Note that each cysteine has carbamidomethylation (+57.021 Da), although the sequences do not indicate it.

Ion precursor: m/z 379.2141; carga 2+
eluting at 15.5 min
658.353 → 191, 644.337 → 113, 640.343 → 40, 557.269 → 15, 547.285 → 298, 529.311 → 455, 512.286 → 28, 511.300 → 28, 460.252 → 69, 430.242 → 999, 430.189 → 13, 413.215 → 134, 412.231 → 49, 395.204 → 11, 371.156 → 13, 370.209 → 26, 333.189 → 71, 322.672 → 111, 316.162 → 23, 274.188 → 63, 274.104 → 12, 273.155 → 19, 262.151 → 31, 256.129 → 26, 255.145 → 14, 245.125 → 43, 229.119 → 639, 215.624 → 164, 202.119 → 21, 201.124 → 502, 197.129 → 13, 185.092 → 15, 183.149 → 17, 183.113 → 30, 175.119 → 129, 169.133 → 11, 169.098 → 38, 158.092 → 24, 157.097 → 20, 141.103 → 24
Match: VEVPASR (high)
Modified residues: none; Elemental formula: C32H56N10O11; Theoretical neutral mass: 756.4130 Da; Intensity explained: 81%; Cleavages seen: 6 of 6; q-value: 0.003; Precursor neutral mass: 756.414 Da; Stretches of unproven order: none
Peak annotations: 141.103 [internal PA-CO] | 158.092 [y1-NH3] | 169.098 [internal PA] | 169.133 [internal VP-CO] | 175.119 [y1] | 197.129 [internal VP] | 201.124 [a2] | 215.624 [y4++] | 229.119 [b2] | 245.125 [y2-NH3] | 256.129 [internal PAS] | 262.151 [y2] | 316.162 [y3-NH3] | 333.189 [y3] | 370.209 [prec-H2O++] | 412.231 [y4-H2O] | 413.215 [y4-NH3] | 430.242 [y4] | 511.300 [y5-H2O] | 512.286 [y5-NH3] | 529.311 [y5] | 640.343 [y6-H2O] | 658.353 [y6]

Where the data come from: organism=Moorella thermoacetica ATCC 39073. Conditions of this sample: strain: ATCC 39073. Protease used: trypsin. Run on Orbitrap Fusion Lumos, fragmented with HCD.